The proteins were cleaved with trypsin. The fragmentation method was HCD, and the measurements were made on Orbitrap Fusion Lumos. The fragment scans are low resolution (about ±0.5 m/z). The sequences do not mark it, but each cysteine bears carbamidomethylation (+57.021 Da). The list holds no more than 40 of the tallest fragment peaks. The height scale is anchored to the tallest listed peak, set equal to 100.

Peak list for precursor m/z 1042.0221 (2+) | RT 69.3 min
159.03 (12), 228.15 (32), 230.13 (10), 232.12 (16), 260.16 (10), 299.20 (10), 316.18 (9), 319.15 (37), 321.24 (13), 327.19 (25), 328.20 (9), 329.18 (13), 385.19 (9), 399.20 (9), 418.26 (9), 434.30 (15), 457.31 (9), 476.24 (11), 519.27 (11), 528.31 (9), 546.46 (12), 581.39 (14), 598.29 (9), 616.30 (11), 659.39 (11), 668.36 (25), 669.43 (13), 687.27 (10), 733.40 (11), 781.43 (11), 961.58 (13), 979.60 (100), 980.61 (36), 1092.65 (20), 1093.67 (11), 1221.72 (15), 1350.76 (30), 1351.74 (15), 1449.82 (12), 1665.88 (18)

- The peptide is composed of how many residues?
  Its length is 19 residues.

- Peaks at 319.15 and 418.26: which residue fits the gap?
  The distance between the peaks is 99.11, which fits the residue mass of valine (V), 99.07.

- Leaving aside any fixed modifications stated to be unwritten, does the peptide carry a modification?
  None.

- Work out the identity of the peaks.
  y3	321.24
y4	434.30
y5	581.39
y6	668.36
y7	781.43
y9	979.60
y10	1092.65
y11	1221.72
y12	1350.76
y13	1449.82
y15	1665.88
b2	159.03
b3	319.15
b4	418.26
b5	519.27
b7	733.40
y9-H2O	961.58
b6-H2O	616.30
y6 M+1	669.43
y9 M+1	980.61
y10 M+1	1093.67
y12 M+1	1351.74

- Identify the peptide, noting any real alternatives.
  SACVTDVEEIPTLSFLSSK, 0.99

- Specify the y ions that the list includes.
  y3, y4, y5, y6, y7, y9, y10, y11, y12, y13 and y15.

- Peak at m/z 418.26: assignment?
  The ion at m/z 418.26 is b4, corresponding to the first 4 residues (SACV), charge 1+.

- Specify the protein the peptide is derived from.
  Mitochondrial intermediate peptidase, putative (Tb10.6k15.0490, Q389Z4), residues 44 to 62.